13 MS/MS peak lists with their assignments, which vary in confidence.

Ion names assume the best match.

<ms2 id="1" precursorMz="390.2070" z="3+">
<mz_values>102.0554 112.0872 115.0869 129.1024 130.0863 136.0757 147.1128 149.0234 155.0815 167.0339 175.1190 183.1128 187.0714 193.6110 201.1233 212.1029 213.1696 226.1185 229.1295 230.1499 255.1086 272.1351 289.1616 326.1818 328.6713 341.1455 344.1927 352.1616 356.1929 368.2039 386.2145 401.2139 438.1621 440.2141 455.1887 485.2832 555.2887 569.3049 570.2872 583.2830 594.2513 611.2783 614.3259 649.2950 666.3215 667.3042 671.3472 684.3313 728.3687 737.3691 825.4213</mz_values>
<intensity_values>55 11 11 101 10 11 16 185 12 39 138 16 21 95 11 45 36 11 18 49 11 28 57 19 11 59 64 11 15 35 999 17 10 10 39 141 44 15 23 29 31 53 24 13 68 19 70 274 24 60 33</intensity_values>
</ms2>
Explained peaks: {"175.1190": "y1 +R", "289.1616": "y2 +N", "386.2145": "y3 +P", "193.6110": "y3++", "485.2832": "y4 +V", "614.3259": "y5 +E", "671.3472": "y6 +G", "728.3687": "y7 +G", "825.4213": "y8 +P", "230.1499": "b2 +TK", "344.1927": "b3 +N", "555.2887": "b6 +PGG", "684.3313": "b7 +E", "272.1351": "y2-NH3", "368.2039": "y3-H2O", "326.1818": "b3-H2O", "666.3215": "b7-H2O", "667.3042": "b7-NH3", "155.0815": "internal-PG", "187.0714": "internal-GE", "212.1029": "internal-NP", "341.1455": "internal-PGGE", "440.2141": "internal-EVPN", "102.0554": "Imm-E", "112.0872": "Imm-R-NH3"}
Likeliest peptide: TKNPGGEVPNR
Chance of being right: 99%
Alternative assignments: none close
Chemical formula: C48H81N17O17
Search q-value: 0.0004

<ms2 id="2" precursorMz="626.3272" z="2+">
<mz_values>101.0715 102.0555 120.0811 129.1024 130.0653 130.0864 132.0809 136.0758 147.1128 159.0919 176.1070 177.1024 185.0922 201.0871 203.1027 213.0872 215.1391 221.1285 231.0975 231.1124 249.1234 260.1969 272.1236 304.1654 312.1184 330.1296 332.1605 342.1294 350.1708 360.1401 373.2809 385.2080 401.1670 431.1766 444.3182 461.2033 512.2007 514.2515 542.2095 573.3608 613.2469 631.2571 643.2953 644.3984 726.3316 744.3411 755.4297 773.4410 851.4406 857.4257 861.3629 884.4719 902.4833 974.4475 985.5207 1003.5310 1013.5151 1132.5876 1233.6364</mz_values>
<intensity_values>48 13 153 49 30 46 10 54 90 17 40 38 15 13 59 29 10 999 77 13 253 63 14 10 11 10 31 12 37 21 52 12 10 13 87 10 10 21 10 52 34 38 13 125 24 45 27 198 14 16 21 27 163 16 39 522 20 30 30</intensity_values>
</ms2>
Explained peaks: {"147.1128": "y1 +K", "260.1969": "y2 +L", "373.2809": "y3 +L", "444.3182": "y4 +A", "573.3608": "y5 +E", "644.3984": "y6 +A", "773.4410": "y7 +E", "902.4833": "y8 +E", "1003.5310": "y9 +T", "249.1234": "b2 +TF", "350.1708": "b3 +T", "129.1024": "y1-H2O", "130.0864": "y1-NH3", "755.4297": "y7-H2O", "884.4719": "y8-H2O", "985.5207": "y9-H2O", "1132.5876": "y10-H2O", "231.1124": "b2-H2O", "332.1605": "b3-H2O", "461.2033": "b4-H2O", "861.3629": "b8-H2O", "974.4475": "b9-H2O", "221.1285": "a2", "201.0871": "internal-EA", "203.1027": "internal-TE-CO", "213.0872": "internal-TE-H2O", "231.0975": "internal-TE", "272.1236": "internal-AEA", "312.1184": "internal-EEA-H2O", "330.1296": "internal-EEA", "342.1294": "internal-TEE-H2O", "360.1401": "internal-TEE", "385.2080": "internal-AEAL", "401.1670": "internal-EAEA", "431.1766": "internal-TEEA", "102.0555": "Imm-E", "120.0811": "Imm-F"}
Likeliest peptide: TFTEEAEALLK
Chance of being right: 99%
Alternative assignments: none close
Chemical formula: C56H90N12O20
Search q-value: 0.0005

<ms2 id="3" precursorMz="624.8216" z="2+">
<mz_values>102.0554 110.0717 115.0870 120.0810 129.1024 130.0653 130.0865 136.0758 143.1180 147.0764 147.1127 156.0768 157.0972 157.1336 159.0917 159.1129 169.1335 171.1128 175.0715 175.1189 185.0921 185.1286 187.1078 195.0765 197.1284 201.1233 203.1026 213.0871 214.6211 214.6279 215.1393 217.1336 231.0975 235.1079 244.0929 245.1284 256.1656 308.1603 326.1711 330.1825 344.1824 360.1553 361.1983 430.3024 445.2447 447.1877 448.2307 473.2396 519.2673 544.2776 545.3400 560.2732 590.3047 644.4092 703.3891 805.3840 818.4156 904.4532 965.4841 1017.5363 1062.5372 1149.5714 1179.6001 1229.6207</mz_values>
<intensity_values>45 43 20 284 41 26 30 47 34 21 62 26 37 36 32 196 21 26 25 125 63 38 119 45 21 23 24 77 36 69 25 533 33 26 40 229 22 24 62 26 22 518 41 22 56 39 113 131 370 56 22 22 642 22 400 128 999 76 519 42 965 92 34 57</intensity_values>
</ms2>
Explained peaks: {"175.1189": "y1 +R", "361.1983": "y2 +W", "448.2307": "y3 +S", "519.2673": "y4 +A", "590.3047": "y5 +A", "703.3891": "y6 +L", "818.4156": "y7 +D", "965.4841": "y8 +F", "1062.5372": "y9 +P", "1149.5714": "y10 +S", "187.1078": "b2 +VS", "159.1129": "a2", "256.1656": "a3", "157.0972": "internal-SP-CO", "157.1336": "internal-LA-CO", "185.0921": "internal-SP", "185.1286": "internal-LA", "217.1336": "internal-PF-CO", "245.1284": "internal-PF", "360.1553": "internal-PFD", "447.1877": "internal-SPFD", "473.2396": "internal-PFDL", "544.2776": "internal-PFDLA", "120.0810": "Imm-F", "159.0917": "Imm-W"}
Likeliest peptide: VSPFDLAASWR
Chance of being right: 99%
Alternative assignments: none close
Chemical formula: C58H85N15O16
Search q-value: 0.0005

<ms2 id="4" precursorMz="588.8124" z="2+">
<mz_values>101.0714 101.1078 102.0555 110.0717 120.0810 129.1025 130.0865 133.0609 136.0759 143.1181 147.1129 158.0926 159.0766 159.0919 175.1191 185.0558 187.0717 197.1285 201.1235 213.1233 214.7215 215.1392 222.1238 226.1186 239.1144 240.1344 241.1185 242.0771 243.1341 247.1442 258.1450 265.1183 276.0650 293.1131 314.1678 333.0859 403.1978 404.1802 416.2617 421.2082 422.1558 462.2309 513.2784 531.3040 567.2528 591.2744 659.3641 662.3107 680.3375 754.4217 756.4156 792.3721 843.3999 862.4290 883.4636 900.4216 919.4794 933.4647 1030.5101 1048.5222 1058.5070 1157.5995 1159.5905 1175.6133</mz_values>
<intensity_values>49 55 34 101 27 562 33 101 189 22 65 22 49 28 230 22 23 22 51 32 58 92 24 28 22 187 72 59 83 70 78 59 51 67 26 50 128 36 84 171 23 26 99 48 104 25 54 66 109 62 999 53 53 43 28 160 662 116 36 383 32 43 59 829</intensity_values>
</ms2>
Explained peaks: no ion series assigned
Likeliest peptide: no peptide assigned

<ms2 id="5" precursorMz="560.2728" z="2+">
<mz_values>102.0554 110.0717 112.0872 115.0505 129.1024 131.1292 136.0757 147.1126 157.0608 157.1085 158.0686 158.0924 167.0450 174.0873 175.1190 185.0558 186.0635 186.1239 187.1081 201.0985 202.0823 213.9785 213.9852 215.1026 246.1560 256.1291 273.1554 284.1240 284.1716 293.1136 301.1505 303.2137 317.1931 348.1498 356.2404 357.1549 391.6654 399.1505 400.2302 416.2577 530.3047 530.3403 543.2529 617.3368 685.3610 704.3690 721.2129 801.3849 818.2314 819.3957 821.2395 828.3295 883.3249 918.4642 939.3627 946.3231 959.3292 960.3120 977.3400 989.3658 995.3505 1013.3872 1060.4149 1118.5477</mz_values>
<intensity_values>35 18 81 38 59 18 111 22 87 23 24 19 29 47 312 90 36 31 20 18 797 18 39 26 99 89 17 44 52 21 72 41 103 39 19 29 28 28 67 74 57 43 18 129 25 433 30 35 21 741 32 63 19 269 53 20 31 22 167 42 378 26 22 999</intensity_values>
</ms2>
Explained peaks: no ion series assigned
Likeliest peptide: unidentified

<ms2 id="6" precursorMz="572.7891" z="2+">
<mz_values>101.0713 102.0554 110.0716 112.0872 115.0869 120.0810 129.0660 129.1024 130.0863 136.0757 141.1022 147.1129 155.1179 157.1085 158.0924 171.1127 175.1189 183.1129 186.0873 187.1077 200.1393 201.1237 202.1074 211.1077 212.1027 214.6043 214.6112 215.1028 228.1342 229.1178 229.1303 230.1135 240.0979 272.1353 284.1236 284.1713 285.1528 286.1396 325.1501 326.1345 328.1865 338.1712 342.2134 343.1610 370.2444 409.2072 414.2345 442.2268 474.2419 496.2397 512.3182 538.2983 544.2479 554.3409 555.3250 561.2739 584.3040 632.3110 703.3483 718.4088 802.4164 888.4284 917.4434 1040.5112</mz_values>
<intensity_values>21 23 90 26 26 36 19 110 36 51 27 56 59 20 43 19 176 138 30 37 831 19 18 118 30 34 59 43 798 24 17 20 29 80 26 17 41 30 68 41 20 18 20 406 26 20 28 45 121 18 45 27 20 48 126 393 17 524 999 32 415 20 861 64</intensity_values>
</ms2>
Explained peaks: no ion series assigned
Likeliest peptide: unidentified

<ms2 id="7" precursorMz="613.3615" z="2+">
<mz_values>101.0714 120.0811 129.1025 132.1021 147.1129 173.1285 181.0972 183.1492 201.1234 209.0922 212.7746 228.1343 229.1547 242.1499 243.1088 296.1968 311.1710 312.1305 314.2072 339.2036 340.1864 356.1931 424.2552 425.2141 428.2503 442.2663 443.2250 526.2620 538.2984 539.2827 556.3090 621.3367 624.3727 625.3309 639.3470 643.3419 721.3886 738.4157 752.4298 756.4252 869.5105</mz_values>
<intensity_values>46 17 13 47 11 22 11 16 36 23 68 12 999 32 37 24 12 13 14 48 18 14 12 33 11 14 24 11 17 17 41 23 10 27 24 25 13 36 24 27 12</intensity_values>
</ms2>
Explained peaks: {"147.1129": "y1 +K", "869.5105": "y8", "625.3309": "b6", "738.4157": "b7 +I", "129.1025": "y1-H2O", "339.2036": "b3-H2O", "340.1864": "b3-NH3", "721.3886": "b7-NH3", "201.1234": "a2"}
Likeliest peptide: DLKPGNILLDK
Chance of being right: 70%
Alternative assignments: something else (30%)

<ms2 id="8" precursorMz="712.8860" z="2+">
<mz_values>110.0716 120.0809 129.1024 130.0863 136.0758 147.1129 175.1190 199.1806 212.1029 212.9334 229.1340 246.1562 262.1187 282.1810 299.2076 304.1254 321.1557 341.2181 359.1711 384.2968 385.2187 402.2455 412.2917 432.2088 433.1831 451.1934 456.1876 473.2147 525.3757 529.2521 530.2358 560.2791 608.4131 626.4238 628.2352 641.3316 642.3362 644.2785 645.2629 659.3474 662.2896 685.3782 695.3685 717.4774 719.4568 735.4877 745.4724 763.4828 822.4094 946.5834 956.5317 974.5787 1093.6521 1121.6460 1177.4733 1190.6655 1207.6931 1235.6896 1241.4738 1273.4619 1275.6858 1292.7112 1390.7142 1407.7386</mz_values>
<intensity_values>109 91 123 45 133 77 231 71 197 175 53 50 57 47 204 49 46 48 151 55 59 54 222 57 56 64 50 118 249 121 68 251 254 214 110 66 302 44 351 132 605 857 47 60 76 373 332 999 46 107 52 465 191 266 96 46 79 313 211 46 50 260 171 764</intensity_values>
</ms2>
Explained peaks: no ion series assigned
Likeliest peptide: unidentified

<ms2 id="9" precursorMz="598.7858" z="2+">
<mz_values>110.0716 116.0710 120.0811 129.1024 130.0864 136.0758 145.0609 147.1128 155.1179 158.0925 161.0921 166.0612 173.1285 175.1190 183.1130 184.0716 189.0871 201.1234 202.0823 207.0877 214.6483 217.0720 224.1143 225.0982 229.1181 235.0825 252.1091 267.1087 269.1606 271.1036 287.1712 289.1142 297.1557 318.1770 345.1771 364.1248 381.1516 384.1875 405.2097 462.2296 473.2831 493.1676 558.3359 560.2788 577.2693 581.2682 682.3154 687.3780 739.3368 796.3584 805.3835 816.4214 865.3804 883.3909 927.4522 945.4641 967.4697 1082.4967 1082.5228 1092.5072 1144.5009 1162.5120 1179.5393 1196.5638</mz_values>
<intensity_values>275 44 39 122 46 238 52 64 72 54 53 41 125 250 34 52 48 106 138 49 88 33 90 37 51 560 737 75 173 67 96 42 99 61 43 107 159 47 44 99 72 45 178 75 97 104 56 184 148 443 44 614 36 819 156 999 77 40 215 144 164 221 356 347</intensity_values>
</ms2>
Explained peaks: {"147.1128": "y1 +K", "816.4214": "y8", "945.4641": "y9 +E", "1082.5228": "y10 +H", "252.1091": "b2 +NH", "381.1516": "b3 +E", "129.1024": "y1-H2O", "130.0864": "y1-NH3", "927.4522": "y9-H2O", "235.0825": "b2-NH3", "364.1248": "b3-NH3", "224.1143": "a2", "1196.5638": "parent", "384.1875": "internal-ATNP", "110.0716": "Imm-H"}
Likeliest peptide: NHEATNPSAQK
Chance of being right: 70%
Alternative assignments: something else (30%)

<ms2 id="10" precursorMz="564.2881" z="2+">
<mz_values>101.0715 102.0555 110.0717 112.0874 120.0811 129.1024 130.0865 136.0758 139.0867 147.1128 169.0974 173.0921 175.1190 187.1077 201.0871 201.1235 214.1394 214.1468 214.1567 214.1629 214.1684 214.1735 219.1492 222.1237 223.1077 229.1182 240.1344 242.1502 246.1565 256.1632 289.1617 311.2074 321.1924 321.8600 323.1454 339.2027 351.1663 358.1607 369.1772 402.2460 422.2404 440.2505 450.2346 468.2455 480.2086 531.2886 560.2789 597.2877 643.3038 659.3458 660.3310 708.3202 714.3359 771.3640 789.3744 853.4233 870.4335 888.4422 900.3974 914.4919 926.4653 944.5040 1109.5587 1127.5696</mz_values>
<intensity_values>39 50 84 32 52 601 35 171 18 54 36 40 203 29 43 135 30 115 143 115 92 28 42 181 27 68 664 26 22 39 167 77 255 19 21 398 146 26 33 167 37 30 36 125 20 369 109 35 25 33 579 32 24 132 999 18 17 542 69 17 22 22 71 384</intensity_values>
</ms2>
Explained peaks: {"175.1190": "y1 +R", "289.1617": "y2 +N", "531.2886": "y4 +LE", "660.3310": "y5 +E", "888.4422": "y7 +EV", "240.1344": "b2 +(pyro)-QK", "369.1772": "b3 +E", "468.2455": "b4 +V", "597.2877": "b5 +E", "643.3038": "y5-NH3", "870.4335": "y7-H2O", "222.1237": "b2-H2O", "223.1077": "b2-NH3", "351.1663": "b3-H2O", "450.2346": "b4-H2O", "440.2505": "a4", "1127.5696": "parent", "358.1607": "internal-EVE", "101.0715": "Imm-Q", "102.0555": "Imm-E", "112.0874": "Imm-R-NH3"}
Likeliest peptide: (pyro)-QKEVELENR
Chance of being right: 75%
Alternative assignments: (pyro)-QKEVEELNR (10%)
The order of two neighbouring residues is in doubt.

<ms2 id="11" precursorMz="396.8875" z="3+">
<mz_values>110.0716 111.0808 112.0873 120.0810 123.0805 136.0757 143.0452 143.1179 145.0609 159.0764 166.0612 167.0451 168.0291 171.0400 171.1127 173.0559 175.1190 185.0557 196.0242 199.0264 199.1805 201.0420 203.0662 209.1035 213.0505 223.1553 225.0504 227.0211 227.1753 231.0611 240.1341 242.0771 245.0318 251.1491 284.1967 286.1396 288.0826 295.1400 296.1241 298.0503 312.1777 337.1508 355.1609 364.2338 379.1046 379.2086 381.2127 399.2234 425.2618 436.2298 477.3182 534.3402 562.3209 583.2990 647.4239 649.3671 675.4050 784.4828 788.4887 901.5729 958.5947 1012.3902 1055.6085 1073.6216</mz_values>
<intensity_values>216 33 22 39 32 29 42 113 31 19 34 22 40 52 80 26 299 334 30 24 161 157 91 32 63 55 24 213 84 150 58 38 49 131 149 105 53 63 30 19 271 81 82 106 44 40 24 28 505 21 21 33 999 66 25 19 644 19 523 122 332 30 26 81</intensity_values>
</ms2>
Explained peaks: no ion series assigned
Likeliest peptide: no peptide assigned

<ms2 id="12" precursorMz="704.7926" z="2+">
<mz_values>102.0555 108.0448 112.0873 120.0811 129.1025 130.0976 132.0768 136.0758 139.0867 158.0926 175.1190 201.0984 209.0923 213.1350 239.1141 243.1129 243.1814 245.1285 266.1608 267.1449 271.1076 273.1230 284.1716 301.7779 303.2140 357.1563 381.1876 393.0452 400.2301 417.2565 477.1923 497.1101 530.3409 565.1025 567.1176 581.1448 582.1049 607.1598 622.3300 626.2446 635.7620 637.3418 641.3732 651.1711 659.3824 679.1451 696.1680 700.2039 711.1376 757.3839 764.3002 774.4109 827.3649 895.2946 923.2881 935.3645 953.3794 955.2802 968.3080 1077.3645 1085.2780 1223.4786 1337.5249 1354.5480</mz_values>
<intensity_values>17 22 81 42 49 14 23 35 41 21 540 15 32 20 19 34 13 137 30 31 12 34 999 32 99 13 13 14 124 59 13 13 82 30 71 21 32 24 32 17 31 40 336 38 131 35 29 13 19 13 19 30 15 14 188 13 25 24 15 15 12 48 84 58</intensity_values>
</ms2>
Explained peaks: no ion series assigned
Likeliest peptide: not identified

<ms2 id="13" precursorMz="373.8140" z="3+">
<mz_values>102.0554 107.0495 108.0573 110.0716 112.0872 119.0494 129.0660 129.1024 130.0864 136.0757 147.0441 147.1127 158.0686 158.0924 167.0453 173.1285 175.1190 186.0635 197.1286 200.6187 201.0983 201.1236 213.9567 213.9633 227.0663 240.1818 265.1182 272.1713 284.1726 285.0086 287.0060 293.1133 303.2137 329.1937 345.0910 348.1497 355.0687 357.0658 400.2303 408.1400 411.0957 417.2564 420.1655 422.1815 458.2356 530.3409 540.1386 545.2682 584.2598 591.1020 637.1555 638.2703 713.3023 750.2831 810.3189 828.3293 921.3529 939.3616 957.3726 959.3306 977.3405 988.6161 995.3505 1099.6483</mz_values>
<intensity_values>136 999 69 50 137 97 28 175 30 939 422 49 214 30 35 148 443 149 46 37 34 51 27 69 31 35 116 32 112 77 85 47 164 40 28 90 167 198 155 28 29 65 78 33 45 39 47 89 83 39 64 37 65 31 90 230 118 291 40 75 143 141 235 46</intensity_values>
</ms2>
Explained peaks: no ion series assigned
Likeliest peptide: unidentified

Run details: Species sampled: Nicotiana benthamiana. The digesting enzyme was trypsin. Fragments with a clear isotope pattern were recalculated as singly charged ions.